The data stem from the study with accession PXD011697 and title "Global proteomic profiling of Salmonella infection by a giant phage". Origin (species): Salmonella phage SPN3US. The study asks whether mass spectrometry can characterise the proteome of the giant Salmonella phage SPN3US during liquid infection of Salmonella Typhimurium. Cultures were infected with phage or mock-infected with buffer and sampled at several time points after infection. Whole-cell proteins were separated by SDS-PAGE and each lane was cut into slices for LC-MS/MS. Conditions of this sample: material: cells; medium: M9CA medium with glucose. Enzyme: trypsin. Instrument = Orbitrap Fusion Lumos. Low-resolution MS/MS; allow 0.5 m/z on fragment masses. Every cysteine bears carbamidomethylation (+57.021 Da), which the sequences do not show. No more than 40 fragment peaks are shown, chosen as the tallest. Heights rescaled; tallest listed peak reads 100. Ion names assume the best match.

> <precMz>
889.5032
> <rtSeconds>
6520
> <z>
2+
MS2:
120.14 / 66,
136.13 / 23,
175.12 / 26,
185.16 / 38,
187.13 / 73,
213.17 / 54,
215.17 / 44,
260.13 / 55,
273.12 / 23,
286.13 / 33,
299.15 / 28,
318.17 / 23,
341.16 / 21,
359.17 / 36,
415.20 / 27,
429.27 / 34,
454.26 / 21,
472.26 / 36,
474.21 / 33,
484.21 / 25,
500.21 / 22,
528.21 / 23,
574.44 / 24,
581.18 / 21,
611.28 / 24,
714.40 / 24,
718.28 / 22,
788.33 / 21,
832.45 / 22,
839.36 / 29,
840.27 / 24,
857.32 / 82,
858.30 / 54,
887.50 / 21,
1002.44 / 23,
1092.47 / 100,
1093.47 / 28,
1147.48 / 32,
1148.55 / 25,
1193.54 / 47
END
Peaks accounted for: [(136.13, "Y immonium"), (185.16, "a2"), (213.17, "b2"), (454.26, "b4-H2O"), (472.26, "b4"), (718.28, "y13++"), (832.45, "y8"), (1092.47, "y10"), (1093.47, "y10 isotope"), (1193.54, "y11")]
Top hit: LVMQLTPYGVLALMTK
Match confidence: 90%
Chemical formula: C82H140N18O21S2
Monoisotopic mass: 1776.9882 Da
Precursor error: +2.1 ppm
Intensity explained: 28%
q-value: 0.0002